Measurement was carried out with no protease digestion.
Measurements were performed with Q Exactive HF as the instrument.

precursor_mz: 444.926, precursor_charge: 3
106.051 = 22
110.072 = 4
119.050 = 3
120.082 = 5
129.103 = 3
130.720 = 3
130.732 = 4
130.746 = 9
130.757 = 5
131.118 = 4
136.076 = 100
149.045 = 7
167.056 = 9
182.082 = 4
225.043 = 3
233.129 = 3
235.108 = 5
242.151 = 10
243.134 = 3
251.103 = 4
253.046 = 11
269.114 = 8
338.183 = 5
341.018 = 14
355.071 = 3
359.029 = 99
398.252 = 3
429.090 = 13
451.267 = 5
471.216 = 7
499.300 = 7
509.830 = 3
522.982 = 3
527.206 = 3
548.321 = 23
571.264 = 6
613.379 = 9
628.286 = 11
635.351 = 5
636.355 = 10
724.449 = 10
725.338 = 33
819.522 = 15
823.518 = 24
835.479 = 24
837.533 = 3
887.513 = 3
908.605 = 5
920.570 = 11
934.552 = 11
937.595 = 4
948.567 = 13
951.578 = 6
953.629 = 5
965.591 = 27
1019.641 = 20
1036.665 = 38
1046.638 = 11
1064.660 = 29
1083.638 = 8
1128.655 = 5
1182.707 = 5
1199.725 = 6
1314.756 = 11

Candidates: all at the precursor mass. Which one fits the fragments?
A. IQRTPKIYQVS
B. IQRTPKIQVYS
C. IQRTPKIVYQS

Answer: B (IQRTPKIQVYS). Matched b and y ions stand at 7 for A, 9 for B and 6 for C.

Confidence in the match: 0.99
Explained peaks: 136.076 imm Y, 1036.665 a9, 1064.660 b9, 965.591 b8, 106.051 y1, 819.522 b7-H2O, 948.567 b8-NH3, 724.449 b6, 242.151 b2, 269.114 y2, 499.300 b4, 937.595 a8, 251.103 y2-H2O, 837.533 b7, 398.252 b3